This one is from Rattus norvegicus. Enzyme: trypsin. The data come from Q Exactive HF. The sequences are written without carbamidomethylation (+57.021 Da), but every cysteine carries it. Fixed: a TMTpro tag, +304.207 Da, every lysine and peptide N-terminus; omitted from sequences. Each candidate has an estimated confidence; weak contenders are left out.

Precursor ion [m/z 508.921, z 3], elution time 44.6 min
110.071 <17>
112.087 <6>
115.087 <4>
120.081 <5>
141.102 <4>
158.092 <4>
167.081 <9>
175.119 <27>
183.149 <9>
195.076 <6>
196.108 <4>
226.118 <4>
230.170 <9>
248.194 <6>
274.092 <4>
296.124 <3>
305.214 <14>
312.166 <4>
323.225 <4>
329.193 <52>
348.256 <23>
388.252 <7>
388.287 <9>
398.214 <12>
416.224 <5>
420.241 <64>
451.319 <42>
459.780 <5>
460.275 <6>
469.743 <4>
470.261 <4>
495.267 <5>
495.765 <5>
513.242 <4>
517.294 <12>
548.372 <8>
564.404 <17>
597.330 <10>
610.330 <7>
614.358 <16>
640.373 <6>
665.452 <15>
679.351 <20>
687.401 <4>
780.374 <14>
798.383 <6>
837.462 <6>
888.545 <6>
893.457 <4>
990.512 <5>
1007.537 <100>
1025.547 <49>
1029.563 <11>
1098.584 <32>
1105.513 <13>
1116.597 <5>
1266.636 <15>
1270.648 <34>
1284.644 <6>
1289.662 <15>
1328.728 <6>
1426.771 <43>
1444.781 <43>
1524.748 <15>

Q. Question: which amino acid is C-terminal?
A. Arginine, written R.

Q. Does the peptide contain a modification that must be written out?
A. Yes: phosphorylation on S8.

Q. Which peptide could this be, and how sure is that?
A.
1) DPLGARDS[Phospho]PGR | very strong, 99%

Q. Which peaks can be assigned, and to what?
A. 112.087: imm. R-NH3; 158.092: y1-NH3+; 175.119: y1+; 305.214: cleaved tag; 312.166: y3-NH3+; 329.193: y3+; 398.214: y4-H3PO4+; 420.241: b1+; 513.242: y5-H3PO4+; 517.294: b2+; 610.330: int PLGARD; 687.401: b4+; 1007.537: y10-H3PO4+; 1029.563: b7+; 1098.584: b8-H3PO4+; 1105.513: y10+; 1524.748: precursor+

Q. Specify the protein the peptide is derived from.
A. IQ motif and Sec7 domain ArfGEF 2 (Iqsec2, A0A8I6GKX8), residues 75 to 85.

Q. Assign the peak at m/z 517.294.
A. m/z 517.294 represents b2+, namely the first 2 residues (DP), charge 1+.

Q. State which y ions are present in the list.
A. y1, y3 and y10.